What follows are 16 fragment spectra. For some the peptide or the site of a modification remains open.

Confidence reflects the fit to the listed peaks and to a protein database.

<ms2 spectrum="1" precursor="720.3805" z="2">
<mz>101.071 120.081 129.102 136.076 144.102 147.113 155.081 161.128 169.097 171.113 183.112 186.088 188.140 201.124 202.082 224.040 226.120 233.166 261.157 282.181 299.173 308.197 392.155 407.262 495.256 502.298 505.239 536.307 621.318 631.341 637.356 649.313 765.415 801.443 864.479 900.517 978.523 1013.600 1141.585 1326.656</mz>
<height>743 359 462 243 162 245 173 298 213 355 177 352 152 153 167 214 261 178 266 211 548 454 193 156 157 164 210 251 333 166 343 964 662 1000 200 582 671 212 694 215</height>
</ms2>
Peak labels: no ion series assigned
Assignment: none found

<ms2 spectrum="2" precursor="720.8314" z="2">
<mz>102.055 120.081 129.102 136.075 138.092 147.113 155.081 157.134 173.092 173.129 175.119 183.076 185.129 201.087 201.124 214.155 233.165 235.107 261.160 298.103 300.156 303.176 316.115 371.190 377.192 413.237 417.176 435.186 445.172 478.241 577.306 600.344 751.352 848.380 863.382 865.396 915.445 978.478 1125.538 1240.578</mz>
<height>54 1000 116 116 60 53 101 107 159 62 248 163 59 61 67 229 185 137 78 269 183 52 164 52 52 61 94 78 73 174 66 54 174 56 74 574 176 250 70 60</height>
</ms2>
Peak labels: 175.119 (y1), 377.192 (y2), 478.241 (y3), 577.306 (y4), 751.352 (y5), 865.396 (y6), 978.478 (y7), 1125.538 (y8), 1240.578 (y9), 201.087 (b2), 316.115 (b3), 848.380 (y6-NH3), 183.076 (b2-H2O), 298.103 (b3-H2O), 445.172 (b4-H2O), 102.055 (a1), 173.092 (a2), 173.129 (internal VT-CO), 201.124 (internal VT), 233.165 (internal FI-CO), 261.160 (internal FI), 120.081 (immonium F)
Assignment: EADFINC[+71.0371]VTW[+15.9949]R, possible, 40%; alternatively another sequence or form, possible, 60%

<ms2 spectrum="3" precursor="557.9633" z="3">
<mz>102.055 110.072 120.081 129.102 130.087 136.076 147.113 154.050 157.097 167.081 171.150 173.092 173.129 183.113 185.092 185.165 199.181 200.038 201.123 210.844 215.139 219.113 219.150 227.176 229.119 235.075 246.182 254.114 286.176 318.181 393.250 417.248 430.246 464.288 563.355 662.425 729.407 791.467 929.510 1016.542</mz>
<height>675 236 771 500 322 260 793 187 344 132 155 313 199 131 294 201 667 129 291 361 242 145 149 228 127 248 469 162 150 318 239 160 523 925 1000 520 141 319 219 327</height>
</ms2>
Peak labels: 147.113 (y1), 246.182 (y2), 393.250 (y3), 464.288 (y4), 563.355 (y5), 662.425 (y6), 791.467 (y7), 227.176 (b2), 129.102 (y1-H2O), 130.087 (y1-NH3), 199.181 (a2), 173.129 (internal LS-CO), 183.113 (internal LS-H2O), 201.123 (internal LS), 219.113 (internal AF), 229.119 (internal EV), 235.075 (internal SM(ox)), 318.181 (internal VAF), 417.248 (internal VVAF), 102.055 (immonium E), 120.081 (immonium F)
Assignment: ILSM(ox)STTEEVVAFVK with an M+2 precursor, confident, 99%
Molecular formula: C74H124N16O25S
Protein's organism: Bacillus subtilis

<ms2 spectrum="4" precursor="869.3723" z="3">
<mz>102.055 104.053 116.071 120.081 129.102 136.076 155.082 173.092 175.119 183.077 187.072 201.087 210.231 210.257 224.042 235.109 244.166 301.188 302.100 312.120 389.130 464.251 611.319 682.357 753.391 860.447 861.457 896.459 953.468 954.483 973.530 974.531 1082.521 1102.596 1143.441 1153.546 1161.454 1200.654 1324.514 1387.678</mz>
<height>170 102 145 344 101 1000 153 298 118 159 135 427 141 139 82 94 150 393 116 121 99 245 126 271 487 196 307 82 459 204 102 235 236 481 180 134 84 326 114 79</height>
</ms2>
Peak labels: 244.166 (y2), 301.188 (y3), 464.251 (y4), 611.319 (y5), 682.357 (y6), 753.391 (y7), 896.459 (y8), 953.468 (y9), 1082.521 (y10), 1153.546 (y11), 201.087 (b2), 1161.454 (b10), 1324.514 (b11), 129.102 (y1-H2O), 183.077 (b2-H2O), 1143.441 (b10-H2O), 102.055 (a1), 173.092 (a2), 155.082 (internal GP), 187.072 (internal EG), 104.053 (immonium M), 120.081 (immonium F), 136.076 (immonium Y)
Assignment: EAMDEIGHDYYEAEGE(me)AAFYGPK, probable, 90%
Molecular formula: C116H160N26O41S
Protein's organism: Bacillus subtilis

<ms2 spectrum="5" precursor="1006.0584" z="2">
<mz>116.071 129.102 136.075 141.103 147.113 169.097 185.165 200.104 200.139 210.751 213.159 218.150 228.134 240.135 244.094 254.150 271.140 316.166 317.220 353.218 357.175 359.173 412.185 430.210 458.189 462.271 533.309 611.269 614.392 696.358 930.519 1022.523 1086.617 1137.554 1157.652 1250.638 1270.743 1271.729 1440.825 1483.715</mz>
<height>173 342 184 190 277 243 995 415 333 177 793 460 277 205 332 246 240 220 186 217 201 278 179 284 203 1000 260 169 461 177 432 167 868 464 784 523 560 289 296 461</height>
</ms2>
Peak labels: 147.113 (y1), 218.150 (y2), 317.220 (y3), 614.392 (y6), 930.519 (y9), 1086.617 (y11), 1157.652 (y12), 1270.743 (y13), 1440.825 (y15), 458.189 (b4), 129.102 (y1-H2O), 200.139 (y2-H2O), 611.269 (b6-NH3), 116.071 (a1), 228.134 (internal AGV), 357.175 (internal NEL)
Assignment: E(me)ANELGILAGVTTNPSLVAK, possible, 45%; alternatively EANE(me)LGILAGVTTNPSLVAK, possible, 45%
Protein's organism: Bacillus subtilis

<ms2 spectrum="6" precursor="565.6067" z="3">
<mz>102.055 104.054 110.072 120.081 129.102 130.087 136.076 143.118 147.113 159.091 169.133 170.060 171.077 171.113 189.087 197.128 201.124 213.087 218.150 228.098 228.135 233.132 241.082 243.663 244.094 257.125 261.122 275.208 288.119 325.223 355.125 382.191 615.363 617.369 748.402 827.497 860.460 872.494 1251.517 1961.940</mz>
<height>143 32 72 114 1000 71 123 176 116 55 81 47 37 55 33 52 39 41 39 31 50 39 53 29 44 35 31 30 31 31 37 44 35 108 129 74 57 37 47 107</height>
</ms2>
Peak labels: 147.113 (y1), 275.208 (y2), 617.369 (y5), 748.402 (y6), 129.102 (y1-H2O), 130.087 (y1-NH3), 241.082 (b2-NH3), 355.125 (b3-NH3), 102.055 (immonium E), 104.054 (immonium M), 120.081 (immonium F)
Assignment: QENFAEEVMN(deam)QVKK, possible, 60%; alternatively QENFAEEVMNQ(deam)VKK, unlikely, 25%
Protein's organism: Bacillus subtilis

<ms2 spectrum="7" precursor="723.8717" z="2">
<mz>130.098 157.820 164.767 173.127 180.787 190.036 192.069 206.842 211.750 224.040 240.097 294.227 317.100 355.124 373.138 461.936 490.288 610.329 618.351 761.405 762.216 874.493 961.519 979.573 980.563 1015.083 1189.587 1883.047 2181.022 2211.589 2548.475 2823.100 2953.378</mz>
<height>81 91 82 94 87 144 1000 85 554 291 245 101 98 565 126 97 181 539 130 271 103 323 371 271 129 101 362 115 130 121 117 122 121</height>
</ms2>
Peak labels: 618.351 (y6), 761.405 (y7), 874.493 (y8), 961.519 (y9), 373.138 (b3), 240.097 (b2-H2O), 355.124 (b3-H2O)
Assignment: EQDLSIE(me)LTDAAK, possible, 40%; alternatively another sequence or form, possible, 60%

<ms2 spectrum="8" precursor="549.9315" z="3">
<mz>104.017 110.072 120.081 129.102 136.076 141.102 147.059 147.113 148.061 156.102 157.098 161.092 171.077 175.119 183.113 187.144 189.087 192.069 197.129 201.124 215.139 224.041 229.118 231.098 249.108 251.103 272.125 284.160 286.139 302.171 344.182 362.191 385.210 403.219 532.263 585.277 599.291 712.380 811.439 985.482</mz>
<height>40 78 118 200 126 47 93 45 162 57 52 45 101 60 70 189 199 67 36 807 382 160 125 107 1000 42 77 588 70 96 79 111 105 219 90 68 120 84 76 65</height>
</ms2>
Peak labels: 175.119 (y1), 599.291 (y5), 712.380 (y6), 811.439 (y7), 985.482 (y8), 229.118 (b2), 286.139 (b3), 385.210 (b4), 201.124 (a2), 272.125 (internal GVD), 110.072 (immonium H), 136.076 (immonium Y)
Assignment: DLGVDYC[+71.0371]VIGHSE[+14.0157]R, unlikely, 35%; alternatively another sequence or form, likely, 65%

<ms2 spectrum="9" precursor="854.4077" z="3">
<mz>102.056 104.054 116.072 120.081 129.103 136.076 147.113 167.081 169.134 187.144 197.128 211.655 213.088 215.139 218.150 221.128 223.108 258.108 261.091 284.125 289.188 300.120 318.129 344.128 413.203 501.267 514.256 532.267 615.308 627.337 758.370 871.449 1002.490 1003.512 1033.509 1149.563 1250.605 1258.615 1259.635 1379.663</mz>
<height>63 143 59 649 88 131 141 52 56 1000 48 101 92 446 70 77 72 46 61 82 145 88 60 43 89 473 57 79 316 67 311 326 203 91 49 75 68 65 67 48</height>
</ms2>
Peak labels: 147.113 (y1), 218.150 (y2), 289.188 (y3), 501.267 (y5), 615.308 (y6), 758.370 (y7), 871.449 (y8), 1002.490 (y9), 1149.563 (y10), 1250.605 (y11), 1379.663 (y12), 215.139 (b2), 532.267 (b5), 129.103 (y1-H2O), 197.128 (b2-H2O), 413.203 (b4-H2O), 514.256 (b5-H2O), 627.337 (b6-H2O), 1033.509 (b10-H2O), 187.144 (a2), 213.088 (internal PD), 258.108 (internal E(me)N), 261.091 (internal ME), 284.125 (internal PDA), 300.120 (internal TDT-H2O), 318.129 (internal TDT), 102.056 (immonium E), 104.054 (immonium M), 120.081 (immonium F)
Assignment: TITDTLFSTAMETFMLE(me)NPDAAK, probable, 90%
Molecular formula: C112H177N25O39S2
Protein's organism: Bacillus subtilis

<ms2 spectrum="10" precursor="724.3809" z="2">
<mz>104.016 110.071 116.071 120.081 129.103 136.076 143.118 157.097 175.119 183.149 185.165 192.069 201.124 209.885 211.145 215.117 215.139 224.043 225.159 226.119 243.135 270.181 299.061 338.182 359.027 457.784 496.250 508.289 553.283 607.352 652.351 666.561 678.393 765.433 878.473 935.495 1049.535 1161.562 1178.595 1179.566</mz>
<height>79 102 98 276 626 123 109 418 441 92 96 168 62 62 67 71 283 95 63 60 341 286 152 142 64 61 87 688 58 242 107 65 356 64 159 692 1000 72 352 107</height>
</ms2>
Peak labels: 175.119 (y1), 338.182 (y2), 508.289 (y4), 607.352 (y5), 678.393 (y6), 878.473 (y8), 935.495 (y9), 1049.535 (y10), 157.097 (b2), 270.181 (b3), 1161.562 (y11-NH3), 129.103 (a2), 215.139 (internal LE-CO), 243.135 (internal LE), 136.076 (immonium Y)
Assignment: GVLENGGE(me)AVGLYR, probable, 90%
Molecular formula: C63H102N18O21
Protein's organism: Bacillus subtilis

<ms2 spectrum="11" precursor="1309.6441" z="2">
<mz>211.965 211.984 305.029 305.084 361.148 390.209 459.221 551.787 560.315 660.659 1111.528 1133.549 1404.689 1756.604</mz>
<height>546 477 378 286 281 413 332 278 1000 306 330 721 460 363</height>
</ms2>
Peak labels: 390.209 (y3), 560.315 (y5), 1133.549 (y10), 1404.689 (y13)
Assignment: ATDLQSIQDEISALTDEIDGISNR(me), unlikely, 35%; alternatively another sequence or form, likely, 65%

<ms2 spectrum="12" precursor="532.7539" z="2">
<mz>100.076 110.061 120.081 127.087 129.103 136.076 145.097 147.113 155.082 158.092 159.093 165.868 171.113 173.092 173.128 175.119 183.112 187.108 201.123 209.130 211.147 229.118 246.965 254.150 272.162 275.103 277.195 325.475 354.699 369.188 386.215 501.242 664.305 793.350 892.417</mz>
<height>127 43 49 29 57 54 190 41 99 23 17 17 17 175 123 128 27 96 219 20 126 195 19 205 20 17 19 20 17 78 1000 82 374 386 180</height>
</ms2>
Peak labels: 175.119 (y1), 386.215 (y3), 501.242 (y4), 664.305 (y5), 793.350 (y6), 892.417 (y7), 173.092 (b2), 272.162 (b3), 158.092 (y1-NH3), 369.188 (y3-NH3), 155.082 (b2-H2O), 254.150 (b3-H2O), 145.097 (a2), 173.128 (internal TV-CO), 183.112 (internal TV-H2O), 201.123 (internal TV), 229.118 (internal VE), 136.076 (immonium Y)
Assignment: ATVEYDPNR, confident, 99%
Molecular formula: C45H69N13O17
Protein's organism: Bacillus subtilis

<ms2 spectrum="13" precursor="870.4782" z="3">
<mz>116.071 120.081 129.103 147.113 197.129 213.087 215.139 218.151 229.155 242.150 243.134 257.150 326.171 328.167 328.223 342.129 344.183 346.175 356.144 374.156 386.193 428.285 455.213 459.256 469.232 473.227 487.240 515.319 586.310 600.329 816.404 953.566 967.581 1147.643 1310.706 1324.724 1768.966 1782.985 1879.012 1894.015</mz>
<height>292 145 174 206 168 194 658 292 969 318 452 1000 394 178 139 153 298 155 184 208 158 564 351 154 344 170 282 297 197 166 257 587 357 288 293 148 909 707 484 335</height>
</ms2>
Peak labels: 147.113 (y1), 218.151 (y2), 428.285 (y4), 515.319 (y5), 953.566 (y9), 1147.643 (y11), 1310.706 (y12), 1768.966 (y16), 257.150 (b2), 386.193 (b3), 487.240 (b4), 600.329 (b5), 129.103 (y1-H2O), 1879.012 (y17-H2O), 469.232 (b4-H2O), 229.155 (a2), 197.129 (internal PV), 215.139 (internal TL), 242.150 (internal IQ), 243.134 (internal EI), 326.171 (internal PVE), 328.167 (internal PTF-H2O), 328.223 (internal TLI), 344.183 (internal ETL), 346.175 (internal PTF), 356.144 (internal E(me)ET-H2O), 374.156 (internal E(me)ET), 120.081 (immonium F)
Assignment: IE(me)ETLIQPTFIYGHPVEISPLAK, possible, 45%; alternatively IEE(me)TLIQPTFIYGHPVEISPLAK, possible, 40%; alternatively another sequence or form, unlikely, 15%
Protein's organism: Bacillus subtilis

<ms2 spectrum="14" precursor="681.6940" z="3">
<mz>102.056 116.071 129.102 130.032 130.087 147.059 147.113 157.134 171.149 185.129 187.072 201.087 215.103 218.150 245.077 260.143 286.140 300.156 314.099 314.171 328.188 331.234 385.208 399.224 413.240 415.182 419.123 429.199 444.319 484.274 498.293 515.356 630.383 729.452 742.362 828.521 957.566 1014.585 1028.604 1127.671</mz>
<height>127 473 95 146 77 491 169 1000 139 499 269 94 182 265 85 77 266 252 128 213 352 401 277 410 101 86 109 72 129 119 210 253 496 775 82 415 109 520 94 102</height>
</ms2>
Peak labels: 147.113 (y1), 218.150 (y2), 331.234 (y3), 444.319 (y4), 515.356 (y5), 630.383 (y6), 729.452 (y7), 828.521 (y8), 957.566 (y9), 1014.585 (y10), 1127.671 (y11), 185.129 (b2), 328.188 (b3), 399.224 (b4), 498.293 (b5), 742.362 (b7), 129.102 (y1-H2O), 130.087 (y1-NH3), 157.134 (a2), 187.072 (internal GE), 215.103 (internal E[+14.0157]A), 245.077 (internal DE), 286.140 (internal AVD), 300.156 (internal LGE), 314.171 (internal E[+14.0157]AV), 385.208 (internal GEVV), 413.240 (internal DAIL), 415.182 (internal AVDE), 419.123 (internal DEC[+71.0371]), 429.199 (internal E[+14.0157]AVD), 102.056 (immonium E)
Assignment: AIE[+14.0157]AVDEC[+71.0371]LGEVVDAILAK, unlikely, 25%; alternatively AIEAVDE[+14.0157]C[+71.0371]LGEVVDAILAK, unlikely, 10%; alternatively another sequence or form, likely, 65%

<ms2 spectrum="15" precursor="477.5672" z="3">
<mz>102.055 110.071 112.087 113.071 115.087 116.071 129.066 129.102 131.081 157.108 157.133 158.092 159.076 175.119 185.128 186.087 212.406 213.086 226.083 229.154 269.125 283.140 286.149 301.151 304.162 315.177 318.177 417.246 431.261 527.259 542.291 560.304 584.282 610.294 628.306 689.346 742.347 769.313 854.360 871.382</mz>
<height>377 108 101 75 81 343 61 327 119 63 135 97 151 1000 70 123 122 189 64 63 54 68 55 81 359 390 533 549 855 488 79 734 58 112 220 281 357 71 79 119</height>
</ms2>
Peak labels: 175.119 (y1), 318.177 (y2), 431.261 (y3), 560.304 (y4), 689.346 (y5), 159.076 (b2), 315.177 (b3), 158.092 (b3²⁺), 527.259 (b5), 628.306 (b6), 742.347 (b7), 157.108 (y1-H2O), 301.151 (y2-NH3), 542.291 (y4-H2O), 610.294 (b6-H2O), 854.360 (b8-NH3), 131.081 (a2), 213.086 (internal PD), 102.055 (immonium E), 112.087 (immonium R-NH3)
Assignment: GTRPDTNEEIE(me)R, likely, 65%; alternatively GTRPDTNEE(me)IER, unlikely, 25%
Protein's organism: Bacillus subtilis

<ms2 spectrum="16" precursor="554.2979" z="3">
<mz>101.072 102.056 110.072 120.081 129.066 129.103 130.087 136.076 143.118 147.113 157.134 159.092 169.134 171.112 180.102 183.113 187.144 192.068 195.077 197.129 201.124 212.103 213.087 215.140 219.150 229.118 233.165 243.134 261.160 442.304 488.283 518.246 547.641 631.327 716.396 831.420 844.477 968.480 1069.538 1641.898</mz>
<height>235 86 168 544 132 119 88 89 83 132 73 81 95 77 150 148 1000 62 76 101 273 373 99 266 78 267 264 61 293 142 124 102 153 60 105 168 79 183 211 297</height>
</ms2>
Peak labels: 147.113 (y1), 442.304 (y4), 844.477 (y8), 518.246 (b4), 631.327 (b5), 129.103 (y1-H2O), 130.087 (y1-NH3), 197.129 (b2-CH4SO), 101.072 (immonium Q), 159.092 (immonium W)
Assignment: LM(ox)WALGQSSDLPVVK with an M+1 precursor, possible, 60%; alternatively LMW(ox)ALGQSSDLPVVK with an M+1 precursor, unlikely, 30%
Protein's organism: Bacillus subtilis

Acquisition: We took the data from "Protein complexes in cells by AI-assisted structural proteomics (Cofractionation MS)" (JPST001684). The sample was sourced from Bacillus subtilis subsp. subtilis str. 168. B. subtilis 168 cells crosslinked in cell with DSSO or untreated, lysed, native size-exclusion co-fractionation, trypsin digestion, C18 cleanup; label-free LC-MS/MS on Q Exactive HF with Ultimate 3000, 90 min gradient; MaxQuant peak lists. Digested with trypsin.